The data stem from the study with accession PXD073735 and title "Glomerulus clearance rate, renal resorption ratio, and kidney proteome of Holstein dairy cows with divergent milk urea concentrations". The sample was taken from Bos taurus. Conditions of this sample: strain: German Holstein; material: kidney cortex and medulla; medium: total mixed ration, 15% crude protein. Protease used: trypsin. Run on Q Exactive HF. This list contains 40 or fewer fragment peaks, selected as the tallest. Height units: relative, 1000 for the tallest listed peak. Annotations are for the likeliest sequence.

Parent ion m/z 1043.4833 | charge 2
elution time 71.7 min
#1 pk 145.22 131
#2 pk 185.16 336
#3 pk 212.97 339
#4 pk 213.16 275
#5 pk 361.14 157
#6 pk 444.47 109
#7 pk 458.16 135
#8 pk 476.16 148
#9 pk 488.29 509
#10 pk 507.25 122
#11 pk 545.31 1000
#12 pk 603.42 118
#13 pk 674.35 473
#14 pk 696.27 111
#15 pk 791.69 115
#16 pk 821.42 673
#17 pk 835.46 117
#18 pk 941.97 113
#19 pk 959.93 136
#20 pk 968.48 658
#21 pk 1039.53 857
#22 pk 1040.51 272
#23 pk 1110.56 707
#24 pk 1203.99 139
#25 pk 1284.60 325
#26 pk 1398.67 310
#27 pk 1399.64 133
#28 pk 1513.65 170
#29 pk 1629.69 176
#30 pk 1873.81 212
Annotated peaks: 185.16 a2; 213.16 b2; 361.14 int TGSD; 488.29 y4; 545.31 y5; 674.35 y6; 821.42 y7; 968.48 y8; 1039.53 y9; 1110.56 y10; 1284.60 y11; 1398.67 y12; 1513.65 y13; 1873.81 y17
Rank 1: LVTGSDDNC[Propionamide]AAFFEGPPFK
ID confidence: confident
Mods: propionamide on C9
Error: +0.3 ppm
Explained intensity: 73%
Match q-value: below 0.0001
From protein: WD repeat-containing protein 1 (WDR1, Q2KJH4)
Location: 162-180
Taxon: Bos taurus
Residues whose order the peaks leave open: L1-V2, T3-D6, P16-K19